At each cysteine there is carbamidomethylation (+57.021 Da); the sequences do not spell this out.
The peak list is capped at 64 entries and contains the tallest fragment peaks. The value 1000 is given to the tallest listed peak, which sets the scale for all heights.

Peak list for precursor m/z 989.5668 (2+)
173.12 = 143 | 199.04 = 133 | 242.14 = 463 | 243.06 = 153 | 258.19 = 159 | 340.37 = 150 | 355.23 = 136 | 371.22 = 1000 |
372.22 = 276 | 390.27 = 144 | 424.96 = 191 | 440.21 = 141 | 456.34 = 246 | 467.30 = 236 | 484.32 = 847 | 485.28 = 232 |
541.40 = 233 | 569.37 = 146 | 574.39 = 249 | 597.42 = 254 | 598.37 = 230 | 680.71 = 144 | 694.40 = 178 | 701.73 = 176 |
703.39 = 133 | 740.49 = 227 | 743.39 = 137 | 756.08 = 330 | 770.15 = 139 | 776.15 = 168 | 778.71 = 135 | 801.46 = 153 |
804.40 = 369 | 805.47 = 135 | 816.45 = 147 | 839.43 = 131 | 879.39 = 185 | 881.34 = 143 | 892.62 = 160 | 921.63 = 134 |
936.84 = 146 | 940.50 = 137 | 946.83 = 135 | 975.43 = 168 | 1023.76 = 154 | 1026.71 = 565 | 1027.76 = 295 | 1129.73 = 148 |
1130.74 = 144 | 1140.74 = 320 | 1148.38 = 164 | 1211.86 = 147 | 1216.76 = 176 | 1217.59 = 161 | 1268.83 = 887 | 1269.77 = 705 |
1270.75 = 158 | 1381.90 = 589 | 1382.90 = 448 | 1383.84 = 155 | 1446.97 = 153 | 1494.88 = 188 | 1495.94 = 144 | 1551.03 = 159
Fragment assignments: 390.27 [y_4]; 574.39 [y_6 +AI]; 703.39 [y_7 +E]; 816.45 [y_8 +L]; 1026.71 [y_10 +PL]; 1140.74 [y_11 +N]; 1211.86 [y_12 +A]; 1268.83 [y_13 +G]; 1381.90 [y_14 +L]; 1494.88 [y_15 +I]; 804.40 [y_16++ +I]; 242.14 [b_2 +IQ]; 371.22 [b_3 +E]; 484.32 [b_4 +I]; 597.42 [b_5 +I]; 467.30 [b_4-NH3]; 456.34 [a_4]; 569.37 [a_5]; 1027.76 [y_10 isotope]; 1269.77 [y_13 isotope]; 1382.90 [y_14 isotope]; 1495.94 [y_15 isotope]
Proposed peptides:
#1 IQEIILGANPLLEAIGN(+0.98)AK (prob. 90%)
PTMs: deamidation on N17 | Formula: C89H152N22O28 | Precursor mass error: +2.2 ppm | Intensity explained: 55% | Bonds covered: 12 of 18 | Source protein: Myosin H (TGME49_243250, A0A125YQD4) | Residues: 211-229 | Species: Toxoplasma gondii | Order not shown by the fragments: I1-Q2, P10-L11, A14-I15, G16-K19

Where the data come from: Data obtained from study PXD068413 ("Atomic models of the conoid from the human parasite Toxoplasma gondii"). The material is from Toxoplasma gondii. The proteins were cleaved with trypsin. The instrument was Orbitrap Eclipse. MS2 resolution: low (0.5 m/z tolerance).